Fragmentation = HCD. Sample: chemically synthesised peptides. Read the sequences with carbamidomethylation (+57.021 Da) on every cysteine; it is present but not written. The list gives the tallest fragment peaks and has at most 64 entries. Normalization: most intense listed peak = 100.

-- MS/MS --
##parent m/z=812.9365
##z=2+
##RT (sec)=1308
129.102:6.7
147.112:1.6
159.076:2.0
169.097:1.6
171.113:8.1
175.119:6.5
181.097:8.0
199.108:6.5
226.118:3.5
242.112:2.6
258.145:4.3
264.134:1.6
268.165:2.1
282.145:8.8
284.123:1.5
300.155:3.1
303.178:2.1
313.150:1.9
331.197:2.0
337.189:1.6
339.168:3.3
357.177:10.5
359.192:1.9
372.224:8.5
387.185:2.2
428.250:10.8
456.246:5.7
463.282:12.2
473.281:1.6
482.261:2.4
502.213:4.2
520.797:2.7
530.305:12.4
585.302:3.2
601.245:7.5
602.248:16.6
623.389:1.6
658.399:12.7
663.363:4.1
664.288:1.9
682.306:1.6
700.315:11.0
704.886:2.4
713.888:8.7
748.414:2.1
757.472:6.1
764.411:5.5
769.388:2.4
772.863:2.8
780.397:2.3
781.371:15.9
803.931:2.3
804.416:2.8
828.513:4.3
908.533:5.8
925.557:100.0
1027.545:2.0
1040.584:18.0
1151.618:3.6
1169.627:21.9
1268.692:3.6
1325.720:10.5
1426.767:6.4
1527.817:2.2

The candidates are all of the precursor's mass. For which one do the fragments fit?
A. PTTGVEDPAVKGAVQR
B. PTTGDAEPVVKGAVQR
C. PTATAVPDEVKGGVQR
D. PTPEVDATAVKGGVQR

Final answer: A, PTTGVEDPAVKGAVQR.

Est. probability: 0.99
Matched peaks:
175.119: y(1)
303.178: y(2)
473.281: y(4)
530.305: y(5)
658.399: y(6)
757.472: y(7)
828.513: y(8)
925.557: y(9)
463.282: y(9)(2+)
1040.584: y(10)
520.797: y(10)(2+)
1169.627: y(11)
1268.692: y(12)
1325.720: y(13)
663.363: y(13)(2+)
1426.767: y(14)
713.888: y(14)(2+)
1527.817: y(15)
764.411: y(15)(2+)
199.108: b(2)
300.155: b(3)
357.177: b(4)
456.246: b(5)
700.315: b(7)
908.533: y(9)-NH3
1151.618: y(11)-H2O
704.886: y(14)-H2O(2+)
181.097: b(2)-H2O
282.145: b(3)-H2O
339.168: b(4)-H2O
682.306: b(7)-H2O
171.113: a(2)
428.250: a(5)
803.931: prec-H2O(2+)
804.416: prec-NH3(2+)
159.076: int. TG
169.097: int. PA
258.145: int. TGV
268.165: int. PAV
284.123: int. DPA
359.192: int. TTGV
387.185: int. TGVE